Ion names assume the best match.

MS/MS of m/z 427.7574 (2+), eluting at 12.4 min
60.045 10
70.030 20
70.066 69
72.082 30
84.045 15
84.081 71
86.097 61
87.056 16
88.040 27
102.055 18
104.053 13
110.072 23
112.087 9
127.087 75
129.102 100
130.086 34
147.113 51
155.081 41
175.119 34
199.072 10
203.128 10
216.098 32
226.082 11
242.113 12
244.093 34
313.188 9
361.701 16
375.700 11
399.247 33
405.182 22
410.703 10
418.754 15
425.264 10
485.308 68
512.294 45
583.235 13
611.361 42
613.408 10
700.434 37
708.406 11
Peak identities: {"147.113": "y1", "485.308": "y5", "613.408": "y6", "700.434": "y7", "399.247": "y8++", "155.081": "b2", "242.113": "b3", "708.406": "b8", "129.102": "y1-H2O", "130.086": "y1-NH3", "127.087": "a2", "418.754": "precursor-H2O++", "313.188": "internal-PSK", "60.045": "immonium S", "70.066": "immonium P", "84.081": "immonium K-NH3", "86.097": "immonium L/I"}
Assignment: GPSKPAGLK, 60%; GPSKPAGIK, 35%
The sequence fits with Ile and with Leu.

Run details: The sample under study is from Methylocystis hydrogenophila. The sample: strain: SC2; material: cells. Peptides were generated by digestion with trypsin. Measured on Q Exactive.